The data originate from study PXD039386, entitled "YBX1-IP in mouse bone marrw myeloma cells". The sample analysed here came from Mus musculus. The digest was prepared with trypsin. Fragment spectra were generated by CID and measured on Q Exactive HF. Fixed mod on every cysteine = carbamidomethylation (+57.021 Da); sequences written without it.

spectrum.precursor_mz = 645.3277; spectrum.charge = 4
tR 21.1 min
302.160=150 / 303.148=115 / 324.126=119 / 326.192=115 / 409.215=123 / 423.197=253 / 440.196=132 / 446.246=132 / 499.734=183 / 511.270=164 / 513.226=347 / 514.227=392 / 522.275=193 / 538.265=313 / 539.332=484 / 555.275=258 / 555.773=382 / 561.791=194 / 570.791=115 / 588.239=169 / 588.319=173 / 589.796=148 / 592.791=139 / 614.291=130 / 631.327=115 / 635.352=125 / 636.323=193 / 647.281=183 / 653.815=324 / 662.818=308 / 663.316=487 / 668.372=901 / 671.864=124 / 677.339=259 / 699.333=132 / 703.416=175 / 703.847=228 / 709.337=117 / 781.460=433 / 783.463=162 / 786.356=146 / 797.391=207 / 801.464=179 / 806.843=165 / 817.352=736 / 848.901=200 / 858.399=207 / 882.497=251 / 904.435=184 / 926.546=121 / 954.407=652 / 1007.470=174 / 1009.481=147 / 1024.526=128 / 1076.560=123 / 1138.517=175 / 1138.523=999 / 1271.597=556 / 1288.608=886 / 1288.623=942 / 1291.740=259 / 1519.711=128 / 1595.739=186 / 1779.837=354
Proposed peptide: FSSHESAAHAIVSVN[+0.9840]GTTIEGHVVK - 80%; other - 20%
Precursor neutral mass: 2577.282 Da
Assignments: 1138.52 b11 | 668.37 y6 | 817.35 b8 | 954.41 b9 | 663.32 b13++ M+1 | 539.33 y5 | 781.46 y7 | 1779.84 b18-H2O | 513.23 b10++ | 653.82 b13-H2O++ | 662.82 b13++ | 423.20 internal EGHV | 882.50 y8 | 848.90 b17++ | 1595.74 b16 | 588.24 b5 | 635.35 y19+++